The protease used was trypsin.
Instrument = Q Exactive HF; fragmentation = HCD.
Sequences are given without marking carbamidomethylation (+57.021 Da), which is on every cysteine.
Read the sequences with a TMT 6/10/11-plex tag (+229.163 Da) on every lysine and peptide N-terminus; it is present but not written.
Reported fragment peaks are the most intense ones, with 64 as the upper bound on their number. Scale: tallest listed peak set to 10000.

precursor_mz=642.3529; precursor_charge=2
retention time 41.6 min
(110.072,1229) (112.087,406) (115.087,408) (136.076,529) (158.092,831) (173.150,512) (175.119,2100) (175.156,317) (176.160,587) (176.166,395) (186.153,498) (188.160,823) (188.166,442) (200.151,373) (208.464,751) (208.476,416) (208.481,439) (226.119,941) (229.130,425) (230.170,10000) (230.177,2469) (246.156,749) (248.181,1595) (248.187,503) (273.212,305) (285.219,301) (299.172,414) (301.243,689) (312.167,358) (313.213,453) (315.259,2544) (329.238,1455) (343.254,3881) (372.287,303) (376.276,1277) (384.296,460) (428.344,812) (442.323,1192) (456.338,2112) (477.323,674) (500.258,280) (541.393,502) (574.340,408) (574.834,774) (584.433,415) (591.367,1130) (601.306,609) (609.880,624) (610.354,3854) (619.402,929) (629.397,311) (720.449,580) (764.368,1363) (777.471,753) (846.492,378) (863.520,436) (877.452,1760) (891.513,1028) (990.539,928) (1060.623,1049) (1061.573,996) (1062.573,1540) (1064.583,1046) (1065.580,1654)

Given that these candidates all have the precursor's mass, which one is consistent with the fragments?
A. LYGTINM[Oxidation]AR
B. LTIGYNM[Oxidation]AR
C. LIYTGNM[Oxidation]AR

Choose C, LIYTGNM[Oxidation]AR.

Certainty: 0.99
Annotation:
112.087  Imm-R-NH3
136.076  Imm-Y
158.092  y1-NH3
175.119  y1
229.130  y2-NH3
230.170  tag ion
246.156  y2
315.259  a1
343.254  b1
428.344  a2
456.338  b2
500.258  y5-CH4SO
601.306  y6-CH4SO
610.354  precursor-CH4SO++
619.402  b3
720.449  b4
764.368  y7-CH4SO
777.471  b5
863.520  a6
877.452  y8-CH4SO
891.513  b6